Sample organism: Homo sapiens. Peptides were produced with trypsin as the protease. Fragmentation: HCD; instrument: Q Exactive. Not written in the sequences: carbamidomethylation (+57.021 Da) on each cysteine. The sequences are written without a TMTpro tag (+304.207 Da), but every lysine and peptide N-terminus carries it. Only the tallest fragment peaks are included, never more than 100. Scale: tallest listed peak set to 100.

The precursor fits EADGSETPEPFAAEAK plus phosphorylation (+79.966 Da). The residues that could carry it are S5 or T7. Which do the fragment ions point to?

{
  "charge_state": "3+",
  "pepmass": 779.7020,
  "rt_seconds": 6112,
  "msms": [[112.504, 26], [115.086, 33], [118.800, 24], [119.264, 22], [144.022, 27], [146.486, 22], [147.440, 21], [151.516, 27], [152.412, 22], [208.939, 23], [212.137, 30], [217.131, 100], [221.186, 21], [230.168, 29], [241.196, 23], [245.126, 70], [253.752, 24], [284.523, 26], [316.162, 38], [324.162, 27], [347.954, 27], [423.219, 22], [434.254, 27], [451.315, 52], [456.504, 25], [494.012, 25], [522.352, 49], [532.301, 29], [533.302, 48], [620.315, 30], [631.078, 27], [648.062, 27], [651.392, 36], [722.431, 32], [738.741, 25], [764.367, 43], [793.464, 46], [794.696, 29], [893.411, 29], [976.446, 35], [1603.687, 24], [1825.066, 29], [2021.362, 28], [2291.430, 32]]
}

Position of the modification: T7. Written out: EADGSET(+79.97)PEPFAAEAK. A fit to b5 at 764.367 and b6 at 893.411 is obtained with T7 and not with S5.

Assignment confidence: 0.99
Fragment annotation:
- int(PFA), 316.162
- b1, 434.254
- y1, 451.315
- y2, 522.352
- b3, 620.315
- y3, 651.392
- y4, 722.431
- b5, 764.367
- y5, 793.464
- b6, 893.411
- b7-H3PO4, 976.446